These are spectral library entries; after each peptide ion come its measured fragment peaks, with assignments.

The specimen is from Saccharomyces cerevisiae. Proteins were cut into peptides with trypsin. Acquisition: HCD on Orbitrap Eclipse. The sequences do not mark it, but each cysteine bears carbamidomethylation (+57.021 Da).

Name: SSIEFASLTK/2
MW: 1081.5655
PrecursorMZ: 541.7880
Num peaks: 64
159.11 8
169.10 9
169.13 11
173.13 46
175.07 10 b2
181.63 6
181.65 9
187.09 5
187.14 7
197.13 12
199.18 18
201.12 20
215.14 18
230.11 5
233.13 6
240.13 6
243.13 21
246.12 11
248.16 11 y2
270.14 26 b3-H2O
274.12 10
284.16 12
296.20 12
331.20 12
361.24 6 y3
389.18 8
448.28 13 y4
464.57 8
464.91 7
502.27 6
510.27 6
519.31 23 y5
554.26 5
598.30 10
623.31 11
624.32 12
632.33 9
644.32 9
647.83 6
648.34 8
660.33 10
666.38 74 y6
667.37 25
671.37 9
687.35 6
696.36 38
720.36 5
777.41 14 y7-H2O
779.40 14
780.41 50
795.42 100 y7
809.40 17
821.39 9
841.48 7
846.37 8
856.42 21
863.44 5
879.49 13
893.50 6
908.51 31 y8
969.49 6
983.43 12
984.45 10
1096.53 8
Estimated probability: 0.99

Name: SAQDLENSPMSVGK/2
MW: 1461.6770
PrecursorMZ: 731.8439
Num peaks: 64
159.08 16 b2
181.62 8
181.64 7
186.12 5 y2-H2O
187.11 8 y2-NH3
200.10 7 internal-AQ
204.11 4
204.13 68 y2
226.08 7
243.13 5 internal-LE
244.09 40 internal-QD
287.13 13 b3
303.20 22 y3
315.13 6 internal-AQD
340.15 9
357.17 9 internal-QDL
384.15 8 b4-H2O
390.23 35 y4
397.19 5
402.16 40 b4
409.17 6
469.19 5
470.23 7
484.22 4
486.22 5
487.25 11 a5
497.23 11 b5-H2O
498.22 6 b5-NH3
515.24 14 b5
516.24 5
559.24 5
618.33 64 y6
626.28 7 b6-H2O
634.79 7
635.79 6
643.80 33 y12-H2O++
652.81 6 y12++
653.31 4
670.27 8
687.33 4
705.36 45 y7
727.31 7
745.32 6
758.33 5 b7
802.38 17 y8-NH3
810.33 4
819.40 64 y8
828.34 7 b8-NH3
845.36 7 b8
930.43 12 y9-H2O
931.42 9 y9-NH3
948.44 100 y9
1046.52 5
1047.51 8
1061.52 50 y10
1158.55 10 y11-H2O
1159.53 11 y11-NH3
1176.55 84 y11
1178.54 5
1221.57 4
1287.58 10 y12-NH3
1291.62 5
1304.59 4
1305.61 5
Estimated probability: 0.99

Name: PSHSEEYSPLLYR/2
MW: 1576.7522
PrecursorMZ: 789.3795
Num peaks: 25
165.04 11
181.64 43
225.10 21 internal-SH
290.82 13
303.62 13
304.14 17 b3-H2O
322.15 16 b3
575.77 16
639.21 13
688.34 25 y11-H2O++
688.84 34 y11-NH3++
697.34 95 y11++
740.84 19 y12++
741.36 28
748.43 26 y6
780.38 32 precursor-H2O++
780.87 18 precursor-NH3++
844.31 16
911.49 39 y7
912.52 22
934.68 15
1040.53 35 y8
1117.88 18
1169.57 47 y9
1256.62 100 y10
Estimated probability: 0.99